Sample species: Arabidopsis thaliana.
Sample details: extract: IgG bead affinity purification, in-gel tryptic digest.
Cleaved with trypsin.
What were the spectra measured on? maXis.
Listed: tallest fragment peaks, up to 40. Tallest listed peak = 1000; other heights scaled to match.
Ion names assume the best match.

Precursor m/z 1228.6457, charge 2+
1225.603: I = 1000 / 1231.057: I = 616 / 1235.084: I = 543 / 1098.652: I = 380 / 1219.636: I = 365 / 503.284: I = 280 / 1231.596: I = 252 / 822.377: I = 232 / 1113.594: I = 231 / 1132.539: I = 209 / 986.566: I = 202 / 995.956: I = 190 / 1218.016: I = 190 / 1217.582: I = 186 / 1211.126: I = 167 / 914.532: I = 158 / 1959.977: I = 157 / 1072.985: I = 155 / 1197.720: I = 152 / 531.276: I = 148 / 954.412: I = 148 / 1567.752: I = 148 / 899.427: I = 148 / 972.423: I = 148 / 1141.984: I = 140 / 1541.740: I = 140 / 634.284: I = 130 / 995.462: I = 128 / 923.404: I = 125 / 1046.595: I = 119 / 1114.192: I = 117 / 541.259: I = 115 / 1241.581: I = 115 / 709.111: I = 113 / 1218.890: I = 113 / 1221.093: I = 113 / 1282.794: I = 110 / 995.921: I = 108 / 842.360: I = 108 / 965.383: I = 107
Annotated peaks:
* 503.28 = y5
* 541.26 = b5
* 914.53 = y9
* 954.41 = b10-H2O
* 972.42 = b10
* 1098.65 = y11
* 1197.72 = y12
* 1219.64 = prec-H2O(2+)
* 1241.58 = b13-H2O
Putative IDs:
1) [+26.0157]-TNDLAGDGTTTSVVLAQGLIAEGVK	0.30
Measured neutral mass: 2455.277 Da